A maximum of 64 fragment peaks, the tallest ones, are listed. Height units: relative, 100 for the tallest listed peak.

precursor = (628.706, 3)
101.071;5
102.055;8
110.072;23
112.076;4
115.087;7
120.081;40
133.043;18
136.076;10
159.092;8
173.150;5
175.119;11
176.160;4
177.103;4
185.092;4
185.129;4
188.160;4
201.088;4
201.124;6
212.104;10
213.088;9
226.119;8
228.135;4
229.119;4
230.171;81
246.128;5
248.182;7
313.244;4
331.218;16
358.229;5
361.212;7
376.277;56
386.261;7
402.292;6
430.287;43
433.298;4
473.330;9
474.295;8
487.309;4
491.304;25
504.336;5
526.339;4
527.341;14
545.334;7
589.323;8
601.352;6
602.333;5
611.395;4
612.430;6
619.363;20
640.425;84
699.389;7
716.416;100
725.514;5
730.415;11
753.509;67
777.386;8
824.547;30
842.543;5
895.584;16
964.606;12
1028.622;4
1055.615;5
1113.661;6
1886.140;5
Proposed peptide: [TMT6plex]-TVPLLAAC[Carbamidomethyl]LPQDK[TMT6plex] [99%]
Mods: a TMT 6/10/11-plex tag on the N-terminus, carbamidomethylation on C8 and a TMT 6/10/11-plex tag on K13 | Formula: C79[13C]8H148N18[15N]2O23S | Calculated monoisotopic mass: 1883.0956 Da | Cleavages seen: 12 of 12 | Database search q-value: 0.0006 | Protein: tRNA-uridine aminocarboxypropyltransferase 2 (DTWD2, Q8NBA8) | Species: Homo sapiens | Neutral mass: 1883.096 Da | Stretches of unproven order: none
Peak labels: 716.416 is y4, 640.425 is b4, 230.171 is tag ion, 753.509 is b5, 376.277 is y1, 430.287 is b2, 824.547 is b6, 491.304 is y2, 619.363 is y3, 133.043 is C(cam) immonium, 331.218 is b1, 895.584 is b7, 527.341 is b3, 226.119 is PQ internal, 699.389 is y4-NH3, 601.352 is y3-H2O, 402.292 is a2, 612.430 is a4, 1055.615 is b8, 602.333 is y3-NH3, 725.514 is a5, 101.071 is Q immonium, 185.129 is LA internal

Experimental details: Species of origin: Homo sapiens. Experimental condition: strain: iPSC line with NKX2-1 GFP and SFTPC tdTomato reporters; material: iPSC-derived alveolar epithelial type 2 cells; genotype: doxycycline-inducible KRAS G12D in AAVS1; extract: whole proteome; tmt mix: doxycycline vs vehicle. Peptides were produced with trypsin as the protease. The experiment used Q Exactive HF-X as its mass spectrometer. Note that fragments of known charge are reported as if singly charged.